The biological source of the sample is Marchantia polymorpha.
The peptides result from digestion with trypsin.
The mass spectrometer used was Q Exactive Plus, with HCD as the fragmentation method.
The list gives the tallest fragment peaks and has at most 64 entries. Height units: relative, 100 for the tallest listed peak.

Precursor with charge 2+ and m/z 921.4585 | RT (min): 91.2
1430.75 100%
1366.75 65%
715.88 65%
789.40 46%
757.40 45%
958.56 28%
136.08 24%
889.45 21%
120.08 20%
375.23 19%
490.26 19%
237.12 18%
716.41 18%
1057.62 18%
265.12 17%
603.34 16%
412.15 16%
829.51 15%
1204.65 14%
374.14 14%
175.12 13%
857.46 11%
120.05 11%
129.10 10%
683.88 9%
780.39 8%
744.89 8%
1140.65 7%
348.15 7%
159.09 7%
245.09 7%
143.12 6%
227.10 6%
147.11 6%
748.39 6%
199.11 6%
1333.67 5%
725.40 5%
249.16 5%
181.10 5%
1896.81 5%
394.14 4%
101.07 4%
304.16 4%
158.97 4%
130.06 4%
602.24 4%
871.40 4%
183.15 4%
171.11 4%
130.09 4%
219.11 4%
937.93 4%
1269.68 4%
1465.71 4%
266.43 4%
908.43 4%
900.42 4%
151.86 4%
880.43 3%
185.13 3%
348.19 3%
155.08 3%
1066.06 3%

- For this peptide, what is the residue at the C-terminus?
  Arginine (R)

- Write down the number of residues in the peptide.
  15 residues in total.

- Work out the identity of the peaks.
  175.12 = y1, 375.23 = y3, 490.26 = y4, 603.34 = y5, 829.51 = y7, 958.56 = y8, 1057.62 = y9, 1204.65 = y10, 1430.75 = y12, 715.88 = y12(2+), 789.40 = y13(2+), 265.12 = b2, 412.15 = b3, 1366.75 = y12-CH4SO, 683.88 = y12-CH4SO(2+), 757.40 = y13-CH4SO(2+), 780.39 = y13-H2O(2+), 348.15 = b3-CH4SO, 394.14 = b3-H2O, 237.12 = a2, 199.11 = PE-CO internal, 227.10 = PE internal, 245.09 = M[Oxidation]P internal, 374.14 = M[Oxidation]PE internal, 136.08 = immonium Y

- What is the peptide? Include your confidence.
  TYM[Oxidation]PEM[Oxidation]VELLIDSIR
Assignment confidence: 0.99